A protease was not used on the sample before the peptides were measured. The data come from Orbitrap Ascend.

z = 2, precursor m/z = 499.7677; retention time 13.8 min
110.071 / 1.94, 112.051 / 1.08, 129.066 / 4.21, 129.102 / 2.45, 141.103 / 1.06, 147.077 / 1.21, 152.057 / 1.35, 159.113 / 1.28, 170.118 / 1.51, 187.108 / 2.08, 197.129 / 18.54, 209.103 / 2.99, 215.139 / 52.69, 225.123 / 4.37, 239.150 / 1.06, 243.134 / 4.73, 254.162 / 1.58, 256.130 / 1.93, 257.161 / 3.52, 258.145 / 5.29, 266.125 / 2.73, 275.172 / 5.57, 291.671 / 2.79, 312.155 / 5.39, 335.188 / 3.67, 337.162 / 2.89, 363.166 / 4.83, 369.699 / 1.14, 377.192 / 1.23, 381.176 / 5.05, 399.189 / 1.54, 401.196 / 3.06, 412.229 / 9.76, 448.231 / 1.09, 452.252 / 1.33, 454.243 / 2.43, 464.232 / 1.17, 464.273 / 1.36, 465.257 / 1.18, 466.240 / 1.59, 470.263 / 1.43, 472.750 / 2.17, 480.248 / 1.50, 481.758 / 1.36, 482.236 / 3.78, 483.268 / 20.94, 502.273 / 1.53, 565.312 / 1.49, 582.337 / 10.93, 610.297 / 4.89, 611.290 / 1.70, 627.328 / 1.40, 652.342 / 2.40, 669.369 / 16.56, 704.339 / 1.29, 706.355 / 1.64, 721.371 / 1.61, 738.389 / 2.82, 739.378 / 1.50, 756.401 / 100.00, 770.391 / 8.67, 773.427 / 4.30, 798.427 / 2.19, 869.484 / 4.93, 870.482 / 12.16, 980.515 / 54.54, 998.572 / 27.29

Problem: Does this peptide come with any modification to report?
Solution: No, none to report.

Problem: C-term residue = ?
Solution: The residue is lysine (K).

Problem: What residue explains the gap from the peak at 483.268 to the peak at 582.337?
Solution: A difference of 99.069 is observed; it matches valine (V), residue mass 99.068.

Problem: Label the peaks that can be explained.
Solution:
m/z 275.172: y2
m/z 412.229: y3
m/z 483.268: y4
m/z 582.337: y5
m/z 291.671: y5^2+
m/z 669.369: y6
m/z 335.188: y6^2+
m/z 756.401: y7
m/z 869.484: y8
m/z 243.134: b2
m/z 129.102: y1-H2O
m/z 257.161: y2-H2O
m/z 258.145: y2-NH3
m/z 465.257: y4-H2O
m/z 466.240: y4-NH3
m/z 565.312: y5-NH3
m/z 652.342: y6-NH3
m/z 738.389: y7-H2O
m/z 739.378: y7-NH3
m/z 369.699: y7-H2O^2+
m/z 225.123: b2-H2O
m/z 312.155: b3-H2O
m/z 399.189: b4-H2O
m/z 706.355: b7-H2O
m/z 215.139: a2
m/z 159.113: SV-CO internal
m/z 187.108: SV internal
m/z 209.103: AH internal
m/z 266.125: HQ internal
m/z 337.162: AHQ internal
m/z 110.071: immonium H

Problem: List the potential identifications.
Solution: EISSVAHQK
Confidence: very high, 99%
Other candidates: nothing close

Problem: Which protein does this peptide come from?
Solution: Protein angel homolog 2 (ANGEL2, Q5VTE6), residues 331 to 339.

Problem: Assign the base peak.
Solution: That peak, m/z 756.401, is y7: the last 7 residues (SSVAHQK), charge 1+.

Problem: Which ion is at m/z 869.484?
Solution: It is y8 at m/z 869.484: the last 8 residues (ISSVAHQK), charge 1+.

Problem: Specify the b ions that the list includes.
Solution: b2.